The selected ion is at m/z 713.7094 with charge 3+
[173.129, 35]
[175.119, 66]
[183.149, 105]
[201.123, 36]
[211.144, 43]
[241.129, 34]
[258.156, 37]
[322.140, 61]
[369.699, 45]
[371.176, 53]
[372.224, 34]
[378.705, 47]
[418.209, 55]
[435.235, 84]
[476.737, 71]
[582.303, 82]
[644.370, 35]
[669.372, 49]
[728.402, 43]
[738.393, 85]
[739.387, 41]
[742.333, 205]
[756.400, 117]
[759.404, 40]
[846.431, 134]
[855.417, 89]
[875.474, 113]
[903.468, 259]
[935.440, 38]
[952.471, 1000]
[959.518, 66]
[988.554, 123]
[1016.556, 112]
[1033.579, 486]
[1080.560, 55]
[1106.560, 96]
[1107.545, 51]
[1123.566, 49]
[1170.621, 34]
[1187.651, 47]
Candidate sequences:
- TRPSLNSFIK(+43.01)PIC(+57.02)FPYR, 90%
Modifications: carbamylation on K10 and carbamidomethylation on C13 | Mass error: -1.5 ppm | Share of listed intensity explained: 74% | Cleavages seen: 11 of 16 | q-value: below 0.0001 | Protein match: C3/C5 convertase (DPMN_149684, A0A9D4J5J2) | Position in protein: 512-528 | Organism: Dreissena polymorpha | Measured neutral mass: 2138.106 Da | Order taken from the database: T1-R2, P3-N6, P15-Y16
Labelled peaks:
m/z 175.119: y1
m/z 435.235: y3
m/z 582.303: y4
m/z 742.333: y5
m/z 855.417: y6
m/z 952.471: y7
m/z 476.737: y7 2+
m/z 1123.566: y8
m/z 258.156: b2
m/z 669.372: b6
m/z 756.400: b7
m/z 378.705: b7 2+
m/z 903.468: b8
m/z 1016.556: b9
m/z 1187.651: b10
m/z 418.209: y3-NH3
m/z 935.440: y7-NH3
m/z 241.129: b2-NH3
m/z 738.393: b7-H2O
m/z 369.699: b7-H2O 2+
m/z 1170.621: b10-NH3
m/z 728.402: a7
m/z 875.474: a8
m/z 988.554: a9
m/z 173.129: int SL-CO
m/z 183.149: int PI-CO
m/z 201.123: int SL
m/z 211.144: int PI
m/z 371.176: int PIC(+57.02)

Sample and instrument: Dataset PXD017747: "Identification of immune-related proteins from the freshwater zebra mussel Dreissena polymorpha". The sample under study is from Dreissena polymorpha. Enzyme used for proteolysis: trypsin. Measurements were performed with Q Exactive HF as the instrument.